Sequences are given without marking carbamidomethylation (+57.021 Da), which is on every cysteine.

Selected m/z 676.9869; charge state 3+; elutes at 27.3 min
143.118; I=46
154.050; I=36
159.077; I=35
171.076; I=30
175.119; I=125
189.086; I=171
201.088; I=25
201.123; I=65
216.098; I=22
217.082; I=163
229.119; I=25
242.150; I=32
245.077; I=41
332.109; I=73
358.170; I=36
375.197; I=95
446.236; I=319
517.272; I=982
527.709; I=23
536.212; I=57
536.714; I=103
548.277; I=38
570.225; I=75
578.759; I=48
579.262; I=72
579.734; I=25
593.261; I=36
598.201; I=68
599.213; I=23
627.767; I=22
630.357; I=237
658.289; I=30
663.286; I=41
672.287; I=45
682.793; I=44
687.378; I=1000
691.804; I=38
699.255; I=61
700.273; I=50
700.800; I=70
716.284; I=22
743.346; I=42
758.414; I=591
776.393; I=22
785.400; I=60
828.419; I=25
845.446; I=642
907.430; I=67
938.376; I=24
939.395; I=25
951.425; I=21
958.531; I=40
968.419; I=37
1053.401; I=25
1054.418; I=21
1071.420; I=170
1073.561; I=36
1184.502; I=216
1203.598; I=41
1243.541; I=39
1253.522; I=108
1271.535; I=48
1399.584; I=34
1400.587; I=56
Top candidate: SEDEHTKEDLSAGIAAAER
Conf.: 99%
Mass error: -0.4 ppm | Share of listed intensity explained: 81% | Observed mass: 2027.939 Da
Assignments: internal SA (159.077), y1 (175.119), a2 (189.086), internal AE (201.088), internal LS (201.123), internal SAG (216.098), b2 (217.082), internal DL (229.119), internal AGI (242.150), internal ED (245.077), b3 (332.109), y3-NH3 (358.170), y3 (375.197), y4 (446.236), y5 (517.272), b9^2+ (536.212), y6 (630.357), y7 (687.378), b6 (699.255), y8 (758.414), y15-NH3^2+ (776.393), y9-NH3 (828.419), y9 (845.446), b8-H2O (938.376), y10 (958.531), b9-H2O (1053.401), b9 (1071.420), y11 (1073.561), b10 (1184.502), a11 (1243.541), b11-H2O (1253.522), b11 (1271.535), b13 (1399.584), b13 M+1 (1400.587)

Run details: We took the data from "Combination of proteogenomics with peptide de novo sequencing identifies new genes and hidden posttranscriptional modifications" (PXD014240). The material is from Sordaria macrospora. Conditions of this sample: strain: R19027 (wild type); genotype: wild type; genome: PRJNA391581; material: mycelium; time: 7 days; medium: BMM liquid medium; method: trypsin digestion, pH 8. The protease here was trypsin.